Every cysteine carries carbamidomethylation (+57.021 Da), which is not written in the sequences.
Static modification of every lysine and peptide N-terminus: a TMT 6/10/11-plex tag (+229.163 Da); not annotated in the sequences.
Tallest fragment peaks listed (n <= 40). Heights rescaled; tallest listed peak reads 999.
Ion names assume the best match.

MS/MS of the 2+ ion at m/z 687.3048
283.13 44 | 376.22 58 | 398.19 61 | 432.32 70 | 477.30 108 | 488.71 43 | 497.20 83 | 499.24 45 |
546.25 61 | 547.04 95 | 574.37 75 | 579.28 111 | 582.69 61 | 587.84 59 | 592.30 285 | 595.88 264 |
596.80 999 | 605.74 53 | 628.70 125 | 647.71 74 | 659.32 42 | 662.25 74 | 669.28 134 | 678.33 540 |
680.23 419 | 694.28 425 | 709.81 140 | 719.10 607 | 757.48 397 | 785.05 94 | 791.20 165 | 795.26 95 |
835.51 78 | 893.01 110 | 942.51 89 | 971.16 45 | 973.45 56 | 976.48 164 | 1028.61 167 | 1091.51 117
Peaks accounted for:
mz,ion
283.13,y2 +TY
398.19,y3 +D
680.23,y6 +PGQ
795.26,y7 +D
942.51,y8 +F
432.32,b2 +SD
579.28,b3 +F
694.28,b4 +D
791.20,b5 +P
976.48,b7 +GQ
1091.51,b8 +D
662.25,y6-H2O
678.33,parent-H2O^2
Proposed sequence: SDFDPGQDTY
Match probability: 99%
Mods: only the fixed ones; Chemical formula: C57[13C]4H85N12[15N]O23; Error: -2.6 ppm; Explained intensity: 35%; Cleavages seen: 6 of 9; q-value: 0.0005; Protein: Aconitate hydratase, mitochondrial (Aco2, Q9ER34); Protein positions: 535-544; Taxon: Rattus norvegicus; Precursor neutral mass: 1372.595 Da; Specificity: one end was not made by the enzyme; Residues the ladder does not order: S1-D2, G6-Q7, T9-Y10

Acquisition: Taxon: Rattus norvegicus. Experimental condition: strain: Han Wistar (RjHan:WI); time: 12 weeks on diet; diet: CDAA and CSAA animals mixed in one TMT plex. Proteolysis: trypsin. Instrument = Orbitrap Fusion Lumos; fragmentation = CID. Fragments were measured at unit resolution, so match them within 0.5 m/z.